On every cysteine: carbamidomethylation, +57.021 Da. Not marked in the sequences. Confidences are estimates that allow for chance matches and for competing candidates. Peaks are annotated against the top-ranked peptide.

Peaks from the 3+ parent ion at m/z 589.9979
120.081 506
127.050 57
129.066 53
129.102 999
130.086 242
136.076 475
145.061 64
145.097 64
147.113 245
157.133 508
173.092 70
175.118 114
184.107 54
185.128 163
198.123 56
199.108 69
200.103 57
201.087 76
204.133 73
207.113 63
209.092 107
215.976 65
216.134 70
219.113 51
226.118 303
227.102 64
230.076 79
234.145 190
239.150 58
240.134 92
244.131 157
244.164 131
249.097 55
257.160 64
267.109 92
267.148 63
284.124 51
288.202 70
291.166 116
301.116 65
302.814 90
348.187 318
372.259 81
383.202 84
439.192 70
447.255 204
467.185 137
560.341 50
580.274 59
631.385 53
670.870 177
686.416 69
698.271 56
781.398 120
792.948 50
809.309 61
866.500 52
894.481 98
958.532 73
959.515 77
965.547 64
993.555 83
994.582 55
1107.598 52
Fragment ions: y1 = 147.11 | y2 = 234.15 | y3 = 291.17 | y4 = 348.19 | y5 = 447.26 | y6 = 560.34 | y10 = 958.53 | y13^2+ = 670.87 | b2 = 185.13 | y1-H2O = 129.10 | y1-NH3 = 130.09 | y2-H2O = 216.13 | a2 = 157.13 | int. PER = 383.20
Ranked matches:
#1 ALDKPERPMVAIVGGSK (0.99)
Mods: none | Molecular formula: C77H134N22O23S | Theoretical neutral mass: 1766.9713 Da | Bonds covered: 9 of 16 | Organism: Proteus mirabilis | Measured neutral mass: 1766.972 Da

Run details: Species listed for the study: Candida albicans and Proteus mirabilis HI4320. The sample: strain: HI4320; medium: KBM cell culture medium; treatment: none (unconditioned medium); time: 5 h. The protease here was trypsin. MS instrument: Q Exactive HF.